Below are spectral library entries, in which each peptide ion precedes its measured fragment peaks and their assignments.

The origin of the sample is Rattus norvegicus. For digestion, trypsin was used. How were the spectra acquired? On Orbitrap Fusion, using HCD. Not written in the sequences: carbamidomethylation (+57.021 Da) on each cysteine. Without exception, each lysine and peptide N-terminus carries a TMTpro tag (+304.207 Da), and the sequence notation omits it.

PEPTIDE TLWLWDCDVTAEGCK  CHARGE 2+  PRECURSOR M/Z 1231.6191
138.0549	16	?
173.4968	42	?
173.5015	100	?
175.1189	9	?
179.1697	10	?
227.1022	9	?
230.1702	52	?
232.1769	14	?
233.1803	28	?
305.2145	48	cleaved tag
323.2248	9	?
362.2356	17	?
376.2516	10	?
376.2877	10	?
378.2673	10	a1
388.2516	9	?
388.2878	17	?
404.2826	17	?
406.2621	81	b1
420.2416	20	?
434.2572	9	?
451.3198	88	y1
475.3191	11	?
491.3515	16	a2
501.3348	14	b2-H2O
517.3663	10	?
519.3461	86	b2
611.3497	17	y2
616.4351	9	?
668.3718	54	y3
677.4299	35	a3
705.4250	89	b3
790.5150	13	a4
797.4146	25	y4
818.5092	56	b4
850.5290	24	?
868.4517	29	y5
969.4988	36	y6
1068.5646	16	y7
1119.6135	11	b6
ID confidence: very strong

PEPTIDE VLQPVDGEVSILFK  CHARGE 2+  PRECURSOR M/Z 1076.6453
169.1336	5	?
230.1702	21	?
232.1769	4	?
233.1803	9	?
302.0983	5	int(DGE)
305.2144	31	cleaved tag
312.1554	9	int(PVD)
369.1768	4	int(PVDG)
376.2879	44	a1
388.2880	6	?
403.2799	4	?
404.2829	100	b1
451.3199	44	y1
470.2245	3	?
480.2088	4	?
489.3719	5	a2
498.2195	12	int(PVDGE)
517.3669	65	b2
534.3936	13	?
597.2880	7	int(PVDGEV)
598.3885	39	y2
617.4307	16	a3
644.4232	4	?
645.4255	85	b3
666.3095	4	?
684.3199	6	?
711.4726	33	y3
779.3935	4	?
824.5567	9	y4
841.5467	8	b5
911.5886	16	y5
956.5737	15	b6
1010.6569	6	y6
1142.6376	7	b8
1196.7211	11	y8
1241.7064	4	b9
1310.7281	3	b10-H2O
1311.7438	5	y9
1328.7379	4	b10
1507.8688	12	y11
ID confidence: very strong